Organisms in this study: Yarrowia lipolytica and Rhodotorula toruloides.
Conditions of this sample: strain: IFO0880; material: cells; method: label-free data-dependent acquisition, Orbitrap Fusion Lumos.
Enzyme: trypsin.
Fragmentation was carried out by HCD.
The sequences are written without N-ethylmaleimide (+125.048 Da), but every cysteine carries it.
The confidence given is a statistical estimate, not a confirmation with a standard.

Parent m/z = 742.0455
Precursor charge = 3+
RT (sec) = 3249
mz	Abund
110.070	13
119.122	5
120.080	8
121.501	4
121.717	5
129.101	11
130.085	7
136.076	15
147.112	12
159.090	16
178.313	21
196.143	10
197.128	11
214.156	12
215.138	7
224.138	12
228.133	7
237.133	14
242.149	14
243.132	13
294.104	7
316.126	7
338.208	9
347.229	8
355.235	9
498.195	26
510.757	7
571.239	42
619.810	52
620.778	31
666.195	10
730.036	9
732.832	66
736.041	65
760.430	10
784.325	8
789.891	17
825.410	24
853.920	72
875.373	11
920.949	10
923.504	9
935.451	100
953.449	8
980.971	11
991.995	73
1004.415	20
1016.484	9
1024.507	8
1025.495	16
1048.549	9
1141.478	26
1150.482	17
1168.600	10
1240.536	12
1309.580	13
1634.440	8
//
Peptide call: QLIYGALRPENDYTGEGTVK (confidence 0.90)
Molecular formula: C98H154N26O33; Precursor mass error: -1.1 ppm; Intensity explained: 46%; Measured neutral mass: 2223.115 Da; Specificity: one end was not made by the enzyme; Order not shown by the fragments: L7-R8, P9-G17, T18-V19
Interpreted peaks:
ion	m/z
y1-H2O	129.101
y1-NH3	130.085
Imm-Y	136.076
y1	147.112
a2	214.156
b2-H2O	224.138
b2	242.149
b3-NH3	338.208
y3	347.229
b3	355.235
prec-H2O+++	736.041
y14++	789.891
y15++	825.410
y16++	853.920
y17++	935.451
b18-H2O++	980.971
y18++	991.995
y19++	1048.549
y12	1309.580